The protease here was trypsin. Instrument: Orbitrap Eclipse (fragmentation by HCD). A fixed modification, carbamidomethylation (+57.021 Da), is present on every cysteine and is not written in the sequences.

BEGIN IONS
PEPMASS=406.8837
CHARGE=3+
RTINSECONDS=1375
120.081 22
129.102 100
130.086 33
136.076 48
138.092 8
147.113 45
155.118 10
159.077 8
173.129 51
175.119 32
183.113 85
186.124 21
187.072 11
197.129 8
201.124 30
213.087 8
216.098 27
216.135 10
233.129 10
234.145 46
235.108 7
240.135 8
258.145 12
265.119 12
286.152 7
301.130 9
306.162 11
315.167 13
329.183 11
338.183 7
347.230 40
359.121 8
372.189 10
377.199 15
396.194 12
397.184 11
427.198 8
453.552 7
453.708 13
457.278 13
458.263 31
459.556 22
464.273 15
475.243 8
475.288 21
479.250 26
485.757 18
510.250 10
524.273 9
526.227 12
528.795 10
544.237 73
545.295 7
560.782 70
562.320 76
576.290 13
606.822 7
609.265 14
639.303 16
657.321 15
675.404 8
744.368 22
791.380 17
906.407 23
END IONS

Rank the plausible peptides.
GKGEGDLSQLSK
Estimated confidence: 0.99
Alternatives: nothing close

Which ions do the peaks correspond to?
y1-H2O (129.102) | y1-NH3 (130.086) | y1 (147.113) | b2 (186.124) | y2-H2O (216.135) | y2 (234.145) | internal-KGE (315.167) | internal-LSQ (329.183) | y3 (347.230) | internal-GEGD (359.121) | b4 (372.189) | y4-H2O (457.278) | y4-NH3 (458.263) | y4 (475.288) | b6-H2O (526.227) | b6 (544.237) | y5-NH3 (545.295) | y5 (562.320) | b7 (657.321) | y6 (675.404)
Looks chimeric with: TVIDSQTHYR, 3+, precursor 407.21. Ions: y1 (175.119) | b2 (201.124) | y2 (338.183) | y3 (475.243) | y4 (576.290) | y6 (791.380) | y7 (906.407)